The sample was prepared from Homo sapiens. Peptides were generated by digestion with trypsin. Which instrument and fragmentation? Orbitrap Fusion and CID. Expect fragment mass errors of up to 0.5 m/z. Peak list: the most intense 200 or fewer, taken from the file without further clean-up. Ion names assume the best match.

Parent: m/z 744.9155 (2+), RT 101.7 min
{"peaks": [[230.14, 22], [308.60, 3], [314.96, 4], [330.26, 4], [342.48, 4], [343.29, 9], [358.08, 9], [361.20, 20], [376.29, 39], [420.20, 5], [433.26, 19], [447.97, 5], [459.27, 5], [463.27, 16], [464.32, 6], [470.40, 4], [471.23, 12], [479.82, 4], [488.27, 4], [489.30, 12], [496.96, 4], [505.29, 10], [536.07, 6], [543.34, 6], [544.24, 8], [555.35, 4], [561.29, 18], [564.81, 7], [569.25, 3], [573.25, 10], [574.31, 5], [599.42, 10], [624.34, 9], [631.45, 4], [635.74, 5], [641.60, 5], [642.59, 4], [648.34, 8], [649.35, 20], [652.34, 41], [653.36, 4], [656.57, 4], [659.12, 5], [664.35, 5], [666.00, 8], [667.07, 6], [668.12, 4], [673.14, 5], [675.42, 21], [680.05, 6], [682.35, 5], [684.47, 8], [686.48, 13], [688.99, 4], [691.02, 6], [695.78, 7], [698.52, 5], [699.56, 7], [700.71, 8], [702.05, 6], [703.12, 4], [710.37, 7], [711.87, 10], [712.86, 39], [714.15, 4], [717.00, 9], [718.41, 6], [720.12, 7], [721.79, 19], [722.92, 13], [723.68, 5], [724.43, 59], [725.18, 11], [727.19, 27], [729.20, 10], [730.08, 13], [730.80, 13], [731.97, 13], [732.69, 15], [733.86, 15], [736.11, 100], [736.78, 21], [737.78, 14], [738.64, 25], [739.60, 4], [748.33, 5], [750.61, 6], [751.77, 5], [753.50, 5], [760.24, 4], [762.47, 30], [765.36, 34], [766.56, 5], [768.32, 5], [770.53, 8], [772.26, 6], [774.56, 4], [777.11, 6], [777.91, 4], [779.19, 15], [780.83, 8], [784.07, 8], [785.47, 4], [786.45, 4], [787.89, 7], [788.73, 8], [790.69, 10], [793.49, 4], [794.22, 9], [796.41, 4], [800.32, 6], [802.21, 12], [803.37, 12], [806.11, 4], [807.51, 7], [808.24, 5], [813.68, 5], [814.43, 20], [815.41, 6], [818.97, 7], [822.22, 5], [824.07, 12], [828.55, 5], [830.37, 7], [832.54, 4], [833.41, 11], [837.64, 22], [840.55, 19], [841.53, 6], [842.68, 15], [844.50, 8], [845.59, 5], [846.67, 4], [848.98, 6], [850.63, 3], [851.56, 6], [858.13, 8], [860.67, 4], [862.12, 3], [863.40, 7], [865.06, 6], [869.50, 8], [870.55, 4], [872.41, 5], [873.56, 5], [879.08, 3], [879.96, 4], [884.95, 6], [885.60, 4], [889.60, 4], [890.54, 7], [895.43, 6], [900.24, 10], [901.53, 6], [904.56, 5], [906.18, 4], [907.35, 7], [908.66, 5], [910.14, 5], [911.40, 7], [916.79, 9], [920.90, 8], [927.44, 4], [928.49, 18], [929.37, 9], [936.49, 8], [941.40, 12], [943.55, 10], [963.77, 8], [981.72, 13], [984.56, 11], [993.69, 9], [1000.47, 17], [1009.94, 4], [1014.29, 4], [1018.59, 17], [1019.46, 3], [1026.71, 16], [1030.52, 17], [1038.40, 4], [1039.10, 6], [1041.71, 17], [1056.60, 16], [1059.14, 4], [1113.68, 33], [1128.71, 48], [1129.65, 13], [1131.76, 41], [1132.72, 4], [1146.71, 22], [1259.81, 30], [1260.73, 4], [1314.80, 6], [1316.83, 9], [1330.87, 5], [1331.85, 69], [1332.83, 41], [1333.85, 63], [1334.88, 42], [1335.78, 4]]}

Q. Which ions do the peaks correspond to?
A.
376.29 y1
433.26 y2
561.29 y3
724.43 y4
837.64 y5
984.56 y6
1041.71 y7
1128.71 y8
361.20 b1
505.29 b3
652.34 b4
765.36 b5
928.49 b6
1056.60 b7
1113.68 b8
543.34 y3-H2O
736.11 p-H2O(2+)
653.36 b4 iso1
929.37 b6 iso1
1129.65 y8 iso1

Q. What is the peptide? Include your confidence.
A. (tmt)-MSGFIYQGK(tmt) (secure, 99%)